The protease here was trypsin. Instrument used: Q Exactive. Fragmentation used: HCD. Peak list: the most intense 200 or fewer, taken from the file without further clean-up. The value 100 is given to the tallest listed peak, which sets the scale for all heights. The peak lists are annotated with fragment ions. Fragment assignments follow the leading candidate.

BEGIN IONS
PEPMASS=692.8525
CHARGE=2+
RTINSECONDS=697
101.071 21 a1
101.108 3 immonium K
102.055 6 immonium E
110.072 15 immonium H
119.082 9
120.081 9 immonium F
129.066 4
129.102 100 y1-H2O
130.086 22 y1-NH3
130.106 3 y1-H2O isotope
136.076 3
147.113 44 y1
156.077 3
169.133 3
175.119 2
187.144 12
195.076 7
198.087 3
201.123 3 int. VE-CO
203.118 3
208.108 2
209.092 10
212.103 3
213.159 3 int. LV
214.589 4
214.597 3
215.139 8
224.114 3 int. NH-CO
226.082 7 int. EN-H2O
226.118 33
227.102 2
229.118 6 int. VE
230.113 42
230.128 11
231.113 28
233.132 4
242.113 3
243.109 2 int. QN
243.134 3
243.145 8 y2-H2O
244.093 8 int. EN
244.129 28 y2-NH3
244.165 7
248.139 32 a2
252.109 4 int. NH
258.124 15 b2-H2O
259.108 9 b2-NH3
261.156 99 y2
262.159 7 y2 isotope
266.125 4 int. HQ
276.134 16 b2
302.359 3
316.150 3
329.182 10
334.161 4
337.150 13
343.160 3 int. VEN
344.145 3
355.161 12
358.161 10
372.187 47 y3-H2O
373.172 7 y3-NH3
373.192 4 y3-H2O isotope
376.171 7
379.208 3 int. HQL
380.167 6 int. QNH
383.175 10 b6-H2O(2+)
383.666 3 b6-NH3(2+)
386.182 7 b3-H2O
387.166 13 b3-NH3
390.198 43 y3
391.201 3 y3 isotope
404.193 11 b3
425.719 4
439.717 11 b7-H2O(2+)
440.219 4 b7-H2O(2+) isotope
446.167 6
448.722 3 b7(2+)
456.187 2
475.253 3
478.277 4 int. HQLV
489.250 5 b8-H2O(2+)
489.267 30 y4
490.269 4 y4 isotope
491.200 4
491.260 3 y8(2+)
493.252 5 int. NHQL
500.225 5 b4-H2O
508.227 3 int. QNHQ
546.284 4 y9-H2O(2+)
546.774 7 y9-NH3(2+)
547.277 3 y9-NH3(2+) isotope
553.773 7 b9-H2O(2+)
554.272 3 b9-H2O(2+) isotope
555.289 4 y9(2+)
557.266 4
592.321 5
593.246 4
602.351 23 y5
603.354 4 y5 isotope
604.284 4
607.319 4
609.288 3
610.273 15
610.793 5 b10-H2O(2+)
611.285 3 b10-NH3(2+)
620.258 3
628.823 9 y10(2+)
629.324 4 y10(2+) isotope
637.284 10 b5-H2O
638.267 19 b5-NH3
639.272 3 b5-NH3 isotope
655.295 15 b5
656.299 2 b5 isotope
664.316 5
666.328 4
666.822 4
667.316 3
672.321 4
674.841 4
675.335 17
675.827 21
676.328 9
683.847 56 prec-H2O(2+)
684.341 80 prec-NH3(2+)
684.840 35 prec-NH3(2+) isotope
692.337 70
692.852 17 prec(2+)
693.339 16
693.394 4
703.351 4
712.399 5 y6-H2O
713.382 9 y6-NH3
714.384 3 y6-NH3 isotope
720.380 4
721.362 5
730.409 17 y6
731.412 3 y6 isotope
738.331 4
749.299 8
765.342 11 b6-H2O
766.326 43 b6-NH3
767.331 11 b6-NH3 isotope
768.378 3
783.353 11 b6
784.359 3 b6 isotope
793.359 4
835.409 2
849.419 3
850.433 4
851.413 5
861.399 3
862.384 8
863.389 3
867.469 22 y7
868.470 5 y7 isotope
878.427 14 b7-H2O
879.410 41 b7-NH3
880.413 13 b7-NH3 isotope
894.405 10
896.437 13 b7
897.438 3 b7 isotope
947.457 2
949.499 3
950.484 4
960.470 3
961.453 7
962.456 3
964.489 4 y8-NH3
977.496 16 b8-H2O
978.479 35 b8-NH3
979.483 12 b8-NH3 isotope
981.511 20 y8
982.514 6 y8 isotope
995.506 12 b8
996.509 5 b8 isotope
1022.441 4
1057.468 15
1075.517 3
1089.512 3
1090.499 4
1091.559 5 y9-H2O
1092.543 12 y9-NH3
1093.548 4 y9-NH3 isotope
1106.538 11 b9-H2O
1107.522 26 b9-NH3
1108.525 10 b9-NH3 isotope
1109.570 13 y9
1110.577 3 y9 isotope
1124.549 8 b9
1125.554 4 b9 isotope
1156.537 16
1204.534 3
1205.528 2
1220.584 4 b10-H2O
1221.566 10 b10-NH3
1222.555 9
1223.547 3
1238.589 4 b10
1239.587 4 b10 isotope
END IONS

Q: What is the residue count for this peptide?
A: Residue count: 11.

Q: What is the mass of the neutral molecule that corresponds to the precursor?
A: From (m/z − 1.00728) × 2 we get 1383.690 Da.

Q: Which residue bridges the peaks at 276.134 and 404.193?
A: Gap of 128.059 observed, consistent with residue mass 128.059 for glutamine (Q).

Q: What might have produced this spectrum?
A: QFQNHQLVENK
Confidence: almost certain, 99%